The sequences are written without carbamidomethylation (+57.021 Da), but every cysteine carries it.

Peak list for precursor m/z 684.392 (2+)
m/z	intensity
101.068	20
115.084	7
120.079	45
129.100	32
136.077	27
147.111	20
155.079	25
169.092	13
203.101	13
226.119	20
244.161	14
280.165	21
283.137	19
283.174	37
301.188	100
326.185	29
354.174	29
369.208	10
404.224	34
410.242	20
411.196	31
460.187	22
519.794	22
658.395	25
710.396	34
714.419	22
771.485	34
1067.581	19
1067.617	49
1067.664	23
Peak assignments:
- y1+ +K, 147.111
- y3+ +PG, 301.188
- y6+ +PLF, 658.395
- y7+ +L, 771.485
- b2+ +PG, 155.079
- b3+ +A, 226.119
- b4+ +G, 283.137
- b5+ +A, 354.174
- b6+ +G, 411.196
- b9+ +SVL, 710.396
- b12+ +PLF, 1067.581
- y1-H2O+, 129.100
- y3-H2O+, 283.174
- y11-H2O+, 1067.617
- Imm-F, 120.079
Shortlist:
1. PGAGAGSVLPLFPGK, probability 0.99
Modified residues: none
Monoisotopic mass: 1366.7609 Da
Explained intensity: 63%
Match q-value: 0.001
Order not fixed by the main ion series: P1-G2, S7-V8, P10-F12, P13-G14

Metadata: Proteins were subjected to digestion with trypsin. Peptide fragmentation: HCD.